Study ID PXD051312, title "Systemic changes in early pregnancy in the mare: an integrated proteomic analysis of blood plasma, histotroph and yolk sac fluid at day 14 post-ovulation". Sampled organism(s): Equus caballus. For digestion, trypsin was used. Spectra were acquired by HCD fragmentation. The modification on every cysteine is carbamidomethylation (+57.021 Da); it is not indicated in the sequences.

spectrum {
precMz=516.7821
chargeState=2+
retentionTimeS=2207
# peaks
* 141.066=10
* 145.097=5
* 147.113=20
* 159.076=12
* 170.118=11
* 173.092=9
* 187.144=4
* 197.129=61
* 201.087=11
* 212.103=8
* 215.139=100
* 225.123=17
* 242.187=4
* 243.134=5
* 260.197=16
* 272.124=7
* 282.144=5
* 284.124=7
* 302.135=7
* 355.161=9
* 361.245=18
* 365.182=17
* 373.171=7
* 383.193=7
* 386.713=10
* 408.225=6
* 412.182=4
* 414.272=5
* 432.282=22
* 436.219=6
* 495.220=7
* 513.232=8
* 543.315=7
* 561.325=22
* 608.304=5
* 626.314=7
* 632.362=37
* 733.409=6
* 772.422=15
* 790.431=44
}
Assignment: EIGTAEATLK (prob. 0.99)
Formula: C44H77N11O17; Calculated mass: 1031.5499 Da; Precursor mass error: -0.2 ppm; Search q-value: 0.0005; Precursor neutral mass: 1031.550 Da
Assignments:
ion	m/z
int. GT-H2O	141.07
int. TA-CO	145.10
y1	147.11
int. GT	159.08
int. TA	173.09
int. AE	201.09
a2	215.14
b2-H2O	225.12
y2-H2O	242.19
b2	243.13
y2	260.20
int. AEA	272.12
b3-H2O	282.14
int. TAE-H2O	284.12
int. TAE	302.14
y3	361.25
int. TAEA	373.17
b4-H2O	383.19
y8-H2O(2+)	386.71
y4-H2O	414.27
y4	432.28
y5-H2O	543.32
y5	561.33
y6	632.36
y7	733.41
y8-H2O	772.42
y8	790.43